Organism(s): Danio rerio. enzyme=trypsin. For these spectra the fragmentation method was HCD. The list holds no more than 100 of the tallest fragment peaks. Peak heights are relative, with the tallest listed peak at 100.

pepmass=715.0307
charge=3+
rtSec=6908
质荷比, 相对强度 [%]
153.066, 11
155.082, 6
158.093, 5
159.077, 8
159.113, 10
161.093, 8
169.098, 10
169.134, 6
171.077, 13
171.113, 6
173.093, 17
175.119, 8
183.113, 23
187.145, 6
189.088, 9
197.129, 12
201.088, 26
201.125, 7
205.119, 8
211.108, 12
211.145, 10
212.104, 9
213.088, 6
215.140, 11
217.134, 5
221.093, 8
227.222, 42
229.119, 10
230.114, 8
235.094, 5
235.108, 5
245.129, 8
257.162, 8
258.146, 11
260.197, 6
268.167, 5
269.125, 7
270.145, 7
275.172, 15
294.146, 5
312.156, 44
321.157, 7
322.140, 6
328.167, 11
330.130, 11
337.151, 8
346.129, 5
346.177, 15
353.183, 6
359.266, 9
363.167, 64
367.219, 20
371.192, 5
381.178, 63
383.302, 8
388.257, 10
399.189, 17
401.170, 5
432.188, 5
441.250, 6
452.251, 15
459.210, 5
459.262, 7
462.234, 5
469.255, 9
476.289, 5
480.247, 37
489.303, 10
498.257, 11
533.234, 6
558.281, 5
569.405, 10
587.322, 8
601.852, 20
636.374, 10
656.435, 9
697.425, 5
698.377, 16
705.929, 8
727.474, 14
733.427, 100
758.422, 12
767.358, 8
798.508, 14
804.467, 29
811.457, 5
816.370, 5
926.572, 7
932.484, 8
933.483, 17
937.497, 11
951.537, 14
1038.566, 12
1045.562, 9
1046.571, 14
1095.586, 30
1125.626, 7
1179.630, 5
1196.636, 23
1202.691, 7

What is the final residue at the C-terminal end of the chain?
Lysine, symbol K.

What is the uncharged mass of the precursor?
Computed: 2142.070 Da. Method: (m/z − 1.00728) × 3.

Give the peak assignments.
275.172 y2, 388.257 y3, 489.303 y4, 636.374 y5, 733.427 y6, 367.219 y6++, 804.467 y7, 951.537 y8, 1038.566 y9, 1095.586 y10, 1196.636 y11, 211.108 b2, 312.156 b3, 399.189 b4, 498.257 b5, 257.162 y2-H2O, 258.146 y2-NH3, 294.146 b3-H2O, 381.178 b4-H2O, 480.247 b5-H2O, 183.113 a2, 371.192 a4, 322.140 internal-YGT, 328.167 internal-PFT-H2O, 346.177 internal-PFT, 363.167 internal-GSFA, 459.262 internal-PFTL, 587.322 internal-PFTLQ

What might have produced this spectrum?
(pyro)-QVTSVYGTQTGSFAPFTLQK [99%]